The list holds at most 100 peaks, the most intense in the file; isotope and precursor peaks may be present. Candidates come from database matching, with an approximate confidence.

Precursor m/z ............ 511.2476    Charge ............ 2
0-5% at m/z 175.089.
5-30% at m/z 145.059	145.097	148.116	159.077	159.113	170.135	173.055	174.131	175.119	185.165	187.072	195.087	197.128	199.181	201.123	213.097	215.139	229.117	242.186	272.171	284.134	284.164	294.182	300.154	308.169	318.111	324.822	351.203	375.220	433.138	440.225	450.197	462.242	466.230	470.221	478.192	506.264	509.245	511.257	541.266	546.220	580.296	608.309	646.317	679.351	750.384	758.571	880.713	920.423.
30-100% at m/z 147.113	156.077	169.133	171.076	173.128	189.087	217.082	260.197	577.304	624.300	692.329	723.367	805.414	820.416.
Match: TDLDAMDIK
Reliability: 0.99
Next best: none close
Chemical formula: C42H72N10O17S | Theoretical neutral mass: 1020.4798 Da | Precursor error: +0.9 ppm | Intensity explained: 28% | Backbone bonds with an ion: 7 of 8 | Residues whose order the peaks leave open: T1-D2
Identified fragments: y1 at 147.11, y1 isotope at 148.12, a2 at 189.09, b2 at 217.08, y2-H2O at 242.19, y2 at 260.20, internal-LDA at 300.15, internal-DAM at 318.11, y3 at 375.22, internal-DAMD at 433.14, y4 at 506.26, y5 at 577.30, y6 at 692.33, y7 at 805.41

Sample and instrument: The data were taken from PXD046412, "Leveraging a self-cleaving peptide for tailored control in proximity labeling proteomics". The sample analysed here came from Homo sapiens. Sample details: material: cells; extract: streptavidin pull-down of biotinylated proteins. The digest was prepared with trypsin. The experiment used Q Exactive HF as its mass spectrometer. These are deconvoluted peaks, so an ion of higher charge, the precursor included, can appear at its 1+ m/z.